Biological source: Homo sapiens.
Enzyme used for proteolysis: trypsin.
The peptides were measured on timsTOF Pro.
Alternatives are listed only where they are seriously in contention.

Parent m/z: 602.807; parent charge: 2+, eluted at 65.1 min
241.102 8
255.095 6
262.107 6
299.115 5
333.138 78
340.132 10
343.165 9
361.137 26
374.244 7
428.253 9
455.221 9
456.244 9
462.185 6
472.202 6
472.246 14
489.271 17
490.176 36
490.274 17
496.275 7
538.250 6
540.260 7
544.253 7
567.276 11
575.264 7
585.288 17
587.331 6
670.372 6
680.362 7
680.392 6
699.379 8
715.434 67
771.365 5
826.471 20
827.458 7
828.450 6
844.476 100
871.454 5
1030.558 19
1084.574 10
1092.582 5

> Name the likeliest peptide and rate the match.
C(pam)WEIIDNIK
Conf.: confident

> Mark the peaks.
333.138: a2
361.137: b2
374.244: y3
456.244: int(IIDN)
462.185: a3
472.246: y4-NH3
489.271: y4
490.176: b3
715.434: y6
826.471: y7-H2O
827.458: y7-NH3
844.476: y7
1030.558: y8

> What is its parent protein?
FSD1-like protein (FSD1L, Q9BXM9), residues 250 to 258.

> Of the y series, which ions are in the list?
y3, y4, y6, y7 and y8.

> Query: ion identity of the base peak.
The signal at m/z 844.476 corresponds to y7, namely the last 7 residues (EIIDNIK), charge 1+.

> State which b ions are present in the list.
b2 and b3.